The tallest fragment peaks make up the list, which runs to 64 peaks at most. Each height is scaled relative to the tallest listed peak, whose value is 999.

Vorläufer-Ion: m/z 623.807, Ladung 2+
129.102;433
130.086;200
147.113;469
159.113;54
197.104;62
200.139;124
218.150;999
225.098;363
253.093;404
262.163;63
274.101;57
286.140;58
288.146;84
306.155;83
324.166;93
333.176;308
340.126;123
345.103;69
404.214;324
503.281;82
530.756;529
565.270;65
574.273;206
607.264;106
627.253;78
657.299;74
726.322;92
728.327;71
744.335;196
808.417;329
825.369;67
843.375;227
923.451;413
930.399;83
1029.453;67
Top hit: VSHDGTFVADAK 0.99
Mods: none
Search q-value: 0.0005
Protein: Dipeptidyl-peptidase 5 (AFUA_2G09030, P0C959)
Precursor neutral mass: 1245.599 Da
Cleavage: one end was not made by the enzyme
Ion assignments: y1-H2O 129.102; y1-NH3 130.086; y1 147.113; a2 159.113; internal SH-CO 197.104; y2-H2O 200.139; y2 218.150; internal SH 225.098; internal HD 253.093; internal DGT 274.101; internal VAD 286.140; b3-H2O 306.155; b3 324.166; y3 333.176; internal SHD 340.126; y4 404.214; y5 503.281; y10++ 530.756; y11-H2O++ 565.270; y11++ 574.273; b7-H2O 726.322; b7 744.335; y8 808.417; y9 923.451; b10 1029.453

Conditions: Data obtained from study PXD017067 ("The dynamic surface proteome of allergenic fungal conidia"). Sample conditions: material: resting conidia. Peptides were generated by digestion with trypsin. Instrument used: Q Exactive.